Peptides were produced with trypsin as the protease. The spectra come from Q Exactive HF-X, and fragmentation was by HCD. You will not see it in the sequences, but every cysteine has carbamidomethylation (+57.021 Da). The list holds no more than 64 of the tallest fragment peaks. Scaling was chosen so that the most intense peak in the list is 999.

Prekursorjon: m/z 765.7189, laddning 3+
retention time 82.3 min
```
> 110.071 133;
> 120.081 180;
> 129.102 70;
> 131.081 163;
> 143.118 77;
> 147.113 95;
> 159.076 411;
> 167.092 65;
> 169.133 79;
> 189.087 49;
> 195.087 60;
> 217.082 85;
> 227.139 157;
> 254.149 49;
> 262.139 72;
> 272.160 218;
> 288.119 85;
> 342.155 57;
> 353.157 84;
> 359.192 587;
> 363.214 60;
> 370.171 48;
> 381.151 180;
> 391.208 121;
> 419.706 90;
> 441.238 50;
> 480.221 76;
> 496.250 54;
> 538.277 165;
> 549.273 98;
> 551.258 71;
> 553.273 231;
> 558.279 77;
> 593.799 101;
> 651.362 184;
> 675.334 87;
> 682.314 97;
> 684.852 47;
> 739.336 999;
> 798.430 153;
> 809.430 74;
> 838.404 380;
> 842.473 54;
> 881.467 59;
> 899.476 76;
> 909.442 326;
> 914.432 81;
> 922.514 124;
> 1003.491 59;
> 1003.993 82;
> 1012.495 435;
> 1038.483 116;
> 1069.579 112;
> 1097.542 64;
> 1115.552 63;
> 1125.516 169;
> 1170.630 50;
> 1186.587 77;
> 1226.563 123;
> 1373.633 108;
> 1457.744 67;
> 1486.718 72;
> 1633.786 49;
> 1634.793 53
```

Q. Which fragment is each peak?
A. 147.113 y1+ +K | 262.139 y2+ +D | 359.192 y3+ +P | 496.250 y4+ +H | 553.273 y5+ +G | 682.314 y6+ +E | 739.336 y7+ +G | 370.171 y7++ | 838.404 y8+ +V | 419.706 y8++ | 909.442 y9+ +A | 1038.483 y10+ +E | 1125.516 y11+ +S | 1226.563 y12+ +T | 1373.633 y13+ +F | 1486.718 y14+ +L | 1633.786 y15+ +F | 914.432 y17++ +GH | 1012.495 y19++ +PV | 675.334 y19+++ | 159.076 b2+ +SA | 272.160 b3+ +L | 809.430 b8+ | 922.514 b9+ +L | 1069.579 b10+ +F | 1170.630 b11+ +T | 1457.744 b14+ +SEA | 129.102 y1-H2O+ | 1003.491 y19-H2O++ | 254.149 b3-H2O+ | 684.852 b13-H2O++ | 131.081 a2+ | 167.092 internal GH-CO | 189.087 internal TS | 195.087 internal GH | 217.082 internal SE | 288.119 internal SEA | 342.155 internal GHF | 381.151 internal GEGH | 391.208 internal PVGH | 538.277 internal PVGHF | 651.362 internal PVGHFL | 110.071 immonium H | 120.081 immonium F | 1003.993 y19-H2O++ 13C | 1634.793 y15+ 13C

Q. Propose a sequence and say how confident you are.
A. SALPVGHFLFTSEAVGEGHPDK
Assignment confidence: 99%